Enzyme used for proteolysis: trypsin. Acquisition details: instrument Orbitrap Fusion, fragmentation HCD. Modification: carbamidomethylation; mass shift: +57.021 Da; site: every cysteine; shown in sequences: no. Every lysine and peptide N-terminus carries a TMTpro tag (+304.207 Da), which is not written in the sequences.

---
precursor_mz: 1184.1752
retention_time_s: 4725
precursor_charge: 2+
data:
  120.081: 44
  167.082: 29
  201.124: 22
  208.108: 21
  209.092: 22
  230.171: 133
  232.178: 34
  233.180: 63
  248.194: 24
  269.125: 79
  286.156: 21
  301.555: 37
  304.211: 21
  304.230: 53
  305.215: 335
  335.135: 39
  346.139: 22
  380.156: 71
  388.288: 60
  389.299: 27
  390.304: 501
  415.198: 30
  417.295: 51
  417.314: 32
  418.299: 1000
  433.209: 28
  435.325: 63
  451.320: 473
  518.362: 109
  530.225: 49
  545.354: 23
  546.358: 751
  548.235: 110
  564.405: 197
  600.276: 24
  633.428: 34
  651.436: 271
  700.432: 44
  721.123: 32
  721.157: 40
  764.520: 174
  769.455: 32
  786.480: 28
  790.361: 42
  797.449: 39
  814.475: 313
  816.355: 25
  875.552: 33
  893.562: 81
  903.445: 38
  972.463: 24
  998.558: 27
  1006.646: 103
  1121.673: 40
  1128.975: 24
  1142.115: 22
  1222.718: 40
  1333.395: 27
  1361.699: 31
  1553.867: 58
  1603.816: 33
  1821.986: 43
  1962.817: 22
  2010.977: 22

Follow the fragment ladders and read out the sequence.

For the precursor at m/z 1184.1752 in charge state 2+, the neutral mass is 2366.336 Da.

y series from the C-terminal end, starting value H2O + H+ (19.018):
y1 451.320: +432.302 = K(+304.21)
y2 564.405: +113.085 = L/I
y3 651.436: +87.031 = S
y4 764.520: +113.084 = L/I
y5 893.562: +129.042 = E
y6 1006.646: +113.084 = L/I
y7 1121.673: +115.027 = D
y8 1222.718: +101.045 = T
y(n) 1553.867: +331.149 = an unassigned stretch
y(n) 1821.986: +268.119 = a gap (could be H + M, in either order)
Remaining mass between the last y ion and MH+: 545.36 = a gap (could be L/I + Q, after taking off the terminal +304.21, in either order)

In the b series, reading runs from the N-terminus and begins at a proton (1.007):
b1 418.299: +417.292 = L/I with the terminal +304.21
b2 546.358: +128.059 = Q
b4 700.432: +154.074 = a gap (could be G + P, in either order)
b5 814.475: +114.043 = N
b7 998.558: +184.083 = a gap (could be P + S, in either order)
b(n) 1361.699: +363.141 = an unassigned stretch
b(n) 1603.816: +242.117 = a gap (could be E + L/I, or N + Q, in either order)

Across the two ladders, b 998.558 to the complement of y 1222.718: 147.07 = F

Combined: LQ[154.074]N[184.083]FTDLELSLK. These steps give only the mass of each gap. Read L as L or I.

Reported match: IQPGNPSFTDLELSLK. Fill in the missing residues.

Gap 154.074 -> PG (154.074)
Gap 184.083 -> PS (184.085)
Peptide mass: 2366.334 Da (calculated).

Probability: 0.99
Peaks accounted for:
120.081  F immonium
201.124  LS internal
269.125  PGN internal
305.215  whole tag
390.304  a1
418.299  b1
433.209  PSFT internal
451.320  y1
518.362  a2
546.358  b2
548.235  PSFTD internal
564.405  y2
600.276  PGNPSF internal
633.428  y3-H2O
651.436  y3
700.432  b4
764.520  y4
786.480  a5
797.449  b5-NH3
814.475  b5
875.552  y5-H2O
893.562  y5
998.558  b7
1006.646  y6
1121.673  y7
1222.718  y8
1361.699  b10
1553.867  y11
1603.816  b12
1821.986  y14